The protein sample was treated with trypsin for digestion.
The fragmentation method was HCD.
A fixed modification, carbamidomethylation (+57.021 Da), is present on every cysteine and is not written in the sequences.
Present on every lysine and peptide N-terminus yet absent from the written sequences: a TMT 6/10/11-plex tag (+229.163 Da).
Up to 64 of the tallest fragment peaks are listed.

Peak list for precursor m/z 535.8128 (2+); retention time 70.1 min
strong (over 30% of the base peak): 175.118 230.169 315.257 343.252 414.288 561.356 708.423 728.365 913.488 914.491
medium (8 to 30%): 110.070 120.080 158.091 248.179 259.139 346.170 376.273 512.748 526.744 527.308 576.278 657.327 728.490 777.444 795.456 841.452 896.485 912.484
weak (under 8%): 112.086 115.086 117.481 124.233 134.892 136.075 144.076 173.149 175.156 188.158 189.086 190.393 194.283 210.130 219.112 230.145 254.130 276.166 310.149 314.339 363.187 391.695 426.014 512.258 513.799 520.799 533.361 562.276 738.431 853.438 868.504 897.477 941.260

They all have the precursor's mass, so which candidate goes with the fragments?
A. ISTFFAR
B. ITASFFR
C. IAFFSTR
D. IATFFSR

Candidate C. Per candidate, the matched b and y ions number 3 for A, 3 for B, 9 for C and 5 for D.

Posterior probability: 95%
Peak identities: Imm-R-NH3 = 112.09; Imm-F = 120.08; y1-NH3+ = 158.09; y1+ = 175.12; int. ST = 189.09; int. AF = 219.11; tag ion = 230.17; y2-NH3+ = 259.14; y2+ = 276.17; a1+ = 315.26; b1+ = 343.25; y3-NH3+ = 346.17; b2+ = 414.29; a3+ = 533.36; b3+ = 561.36; y5+ = 657.33; b4+ = 708.42; y6+ = 728.37; b5-H2O+ = 777.44; b5+ = 795.46